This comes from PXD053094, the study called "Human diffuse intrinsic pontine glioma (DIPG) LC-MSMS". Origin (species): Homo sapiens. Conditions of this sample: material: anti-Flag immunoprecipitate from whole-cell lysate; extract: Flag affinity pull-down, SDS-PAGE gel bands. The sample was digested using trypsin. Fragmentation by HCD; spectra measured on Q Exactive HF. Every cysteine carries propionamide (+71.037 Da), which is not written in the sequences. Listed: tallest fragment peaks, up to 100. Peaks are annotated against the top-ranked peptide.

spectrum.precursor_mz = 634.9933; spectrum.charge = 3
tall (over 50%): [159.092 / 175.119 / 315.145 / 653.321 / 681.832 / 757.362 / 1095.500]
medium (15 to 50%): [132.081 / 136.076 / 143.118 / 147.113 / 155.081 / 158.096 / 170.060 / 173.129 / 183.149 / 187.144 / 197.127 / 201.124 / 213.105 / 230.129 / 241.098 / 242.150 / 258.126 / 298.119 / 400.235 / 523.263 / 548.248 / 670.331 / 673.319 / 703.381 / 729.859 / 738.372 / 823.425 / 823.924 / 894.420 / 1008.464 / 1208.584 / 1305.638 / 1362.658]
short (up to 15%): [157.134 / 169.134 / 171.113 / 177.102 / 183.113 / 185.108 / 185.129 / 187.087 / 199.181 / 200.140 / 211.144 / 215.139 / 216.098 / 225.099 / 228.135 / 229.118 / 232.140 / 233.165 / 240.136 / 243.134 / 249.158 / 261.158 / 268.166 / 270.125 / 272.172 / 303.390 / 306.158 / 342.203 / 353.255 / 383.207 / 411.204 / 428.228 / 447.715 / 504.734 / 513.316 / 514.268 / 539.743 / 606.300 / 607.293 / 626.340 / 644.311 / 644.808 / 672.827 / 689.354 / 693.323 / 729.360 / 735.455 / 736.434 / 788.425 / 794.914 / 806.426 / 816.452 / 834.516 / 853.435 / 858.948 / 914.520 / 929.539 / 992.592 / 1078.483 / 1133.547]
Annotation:
mz,ion
143.118,GL-CO internal
155.081,GP internal
159.092,immonium W
171.113,GL internal
173.129,IS-CO internal
175.119,y1
183.113,IS-H2O internal
183.149,PI-CO internal
201.124,IS internal
211.144,PI internal
225.099,HS internal
230.129,a2
242.150,AGL internal
258.126,b2
268.166,LGP internal
315.145,b3
400.235,a4
428.228,b4
447.715,y8^2+
504.734,y9^2+
523.263,y5
539.743,y10-NH3^2+
548.248,y10^2+
644.311,y12-H2O^2+
644.808,y12-NH3^2+
653.321,y12^2+
670.331,y6
672.827,y13-H2O^2+
673.319,y13-NH3^2+
681.832,y13^2+
729.360,y14-H2O^2+
729.859,y14-NH3^2+
738.372,y14^2+
757.362,y7
794.914,y15^2+
823.425,y16^2+
823.924,y16^2+ M+1
858.948,y17^2+
894.420,y8
1008.464,y9
1095.500,y10
1208.584,y11
1305.638,y12
1362.658,y13
Best hit: WAGLLGPISNHSFGGSFR [0.99]
Elemental formula: C88H127N25O23
Monoisotopic mass: 1901.9537 Da
Error: +2.3 ppm
Explained intensity: 66%
Backbone bonds with an ion: 14 of 17
From protein: Breast cancer type 2 susceptibility protein (BRCA2, P51587)
Protein's organism: Homo sapiens
Neutral mass: 1901.958 Da